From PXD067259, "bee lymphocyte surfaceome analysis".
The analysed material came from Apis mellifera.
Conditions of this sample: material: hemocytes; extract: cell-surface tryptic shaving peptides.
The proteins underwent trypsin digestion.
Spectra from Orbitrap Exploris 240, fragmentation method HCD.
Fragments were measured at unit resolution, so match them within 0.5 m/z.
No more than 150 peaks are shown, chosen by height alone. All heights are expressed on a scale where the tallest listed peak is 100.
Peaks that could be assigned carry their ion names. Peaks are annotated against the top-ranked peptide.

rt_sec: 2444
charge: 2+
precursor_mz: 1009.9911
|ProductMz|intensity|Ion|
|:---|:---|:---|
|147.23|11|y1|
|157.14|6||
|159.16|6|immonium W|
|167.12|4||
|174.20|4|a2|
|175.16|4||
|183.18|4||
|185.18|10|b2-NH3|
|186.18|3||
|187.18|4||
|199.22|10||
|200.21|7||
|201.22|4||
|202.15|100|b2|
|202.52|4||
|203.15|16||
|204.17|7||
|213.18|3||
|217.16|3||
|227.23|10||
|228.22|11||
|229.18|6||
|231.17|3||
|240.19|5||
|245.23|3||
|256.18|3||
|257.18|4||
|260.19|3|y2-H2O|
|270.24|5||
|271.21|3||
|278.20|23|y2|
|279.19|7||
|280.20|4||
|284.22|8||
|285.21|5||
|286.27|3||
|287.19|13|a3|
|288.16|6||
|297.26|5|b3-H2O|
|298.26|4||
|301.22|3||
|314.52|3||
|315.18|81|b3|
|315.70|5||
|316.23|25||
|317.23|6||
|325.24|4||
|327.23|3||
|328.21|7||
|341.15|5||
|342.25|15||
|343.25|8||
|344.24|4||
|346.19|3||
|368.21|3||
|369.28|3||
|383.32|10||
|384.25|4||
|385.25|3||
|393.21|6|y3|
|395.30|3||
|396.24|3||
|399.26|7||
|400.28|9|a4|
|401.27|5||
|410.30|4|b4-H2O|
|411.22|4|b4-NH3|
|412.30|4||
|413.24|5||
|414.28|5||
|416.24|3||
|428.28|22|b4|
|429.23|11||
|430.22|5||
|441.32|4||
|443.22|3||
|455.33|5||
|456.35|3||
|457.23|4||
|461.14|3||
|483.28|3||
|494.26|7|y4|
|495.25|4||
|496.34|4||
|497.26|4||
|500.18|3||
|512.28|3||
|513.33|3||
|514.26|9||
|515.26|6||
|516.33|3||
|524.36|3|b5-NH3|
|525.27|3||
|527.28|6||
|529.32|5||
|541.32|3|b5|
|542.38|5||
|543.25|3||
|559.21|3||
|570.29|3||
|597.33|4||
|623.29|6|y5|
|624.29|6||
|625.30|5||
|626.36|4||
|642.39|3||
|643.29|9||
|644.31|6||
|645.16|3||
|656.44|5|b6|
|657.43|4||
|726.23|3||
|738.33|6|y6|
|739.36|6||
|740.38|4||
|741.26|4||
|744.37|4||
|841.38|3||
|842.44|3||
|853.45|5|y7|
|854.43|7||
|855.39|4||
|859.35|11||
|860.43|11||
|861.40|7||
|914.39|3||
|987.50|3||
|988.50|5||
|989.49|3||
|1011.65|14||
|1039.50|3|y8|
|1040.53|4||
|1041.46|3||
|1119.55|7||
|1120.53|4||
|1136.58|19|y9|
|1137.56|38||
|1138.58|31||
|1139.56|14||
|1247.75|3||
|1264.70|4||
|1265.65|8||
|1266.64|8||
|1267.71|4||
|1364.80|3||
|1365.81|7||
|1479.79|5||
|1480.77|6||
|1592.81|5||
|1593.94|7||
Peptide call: SNIILDVKPWDDETDMK
Est. probability: 0.99
Modified residues: none | Chemical formula: C88H139N21O31S | Mass error: +0.5 ppm | Bonds covered: 14 of 16 | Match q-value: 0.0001 | From protein: Probable elongation factor 1-delta isoform X1 (409015, A0A7M7IGZ1) | Order taken from the database: S1-N2, V7-K8